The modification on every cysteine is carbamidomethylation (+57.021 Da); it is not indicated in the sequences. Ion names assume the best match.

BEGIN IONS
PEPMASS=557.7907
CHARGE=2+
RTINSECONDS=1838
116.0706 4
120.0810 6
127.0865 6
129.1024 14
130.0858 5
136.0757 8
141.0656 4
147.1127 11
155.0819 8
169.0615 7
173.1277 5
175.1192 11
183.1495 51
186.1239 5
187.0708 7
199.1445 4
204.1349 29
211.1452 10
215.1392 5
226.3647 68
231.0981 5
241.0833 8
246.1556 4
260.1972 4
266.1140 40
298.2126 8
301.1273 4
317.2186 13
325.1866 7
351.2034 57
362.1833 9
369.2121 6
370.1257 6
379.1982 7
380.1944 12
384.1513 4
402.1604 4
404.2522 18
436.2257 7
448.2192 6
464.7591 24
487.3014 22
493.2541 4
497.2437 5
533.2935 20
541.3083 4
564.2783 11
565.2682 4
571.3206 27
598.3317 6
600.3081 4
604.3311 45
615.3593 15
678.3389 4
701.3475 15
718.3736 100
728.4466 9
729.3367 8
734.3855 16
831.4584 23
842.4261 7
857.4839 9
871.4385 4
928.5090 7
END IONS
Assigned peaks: 147.1127 y_1, 204.1349 y_2, 317.2186 y_3, 404.2522 y_4, 533.2935 y_5, 604.3311 y_6, 718.3736 y_7, 831.4584 y_8, 928.5090 y_9, 464.7591 y_9++, 187.0708 b_2, 129.1024 y_1-H2O, 130.0858 y_1-NH3, 186.1239 y_2-H2O, 701.3475 y_7-NH3, 169.0615 b_2-H2O, 266.1140 b_3-H2O, 379.1982 b_4-H2O, 564.2783 b_6-H2O, 565.2682 b_6-NH3, 127.0865 int. GP-CO, 155.0819 int. GP, 183.1495 int. PI-CO, 211.1452 int. PI, 325.1866 int. PIN, 402.1604 int. NAES
Top candidate: EGPINAESLGK
Estimated confidence: firm
Mass error: +0.2 ppm | Backbone bonds with an ion: 9 of 10 | Measured neutral mass: 1113.567 Da
Probably mixed in: EEELQGALAR/2 at m/z 558.29, with 175.1192 y_1, 246.1556 y_2, 487.3014 y_5, 615.3593 y_6, 728.4466 y_7, 857.4839 y_8

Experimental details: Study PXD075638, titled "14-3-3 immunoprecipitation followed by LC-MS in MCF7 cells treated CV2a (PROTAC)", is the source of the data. Species: Homo sapiens. Pan-14-3-3 antibody immunoprecipitation from 1 mg lysate on protein A/G magnetic beads, on-bead trypsin digestion, C18 desalting; nanoLC C18 50 cm, 68 min gradient, Orbitrap Exploris 480, DDA HCD positive mode. The sample: strain: MCF7; material: cells; extract: pan-14-3-3 immunoprecipitation. Proteins were digested with trypsin. Instrument used: Orbitrap Exploris 480. Fragmentation used: HCD.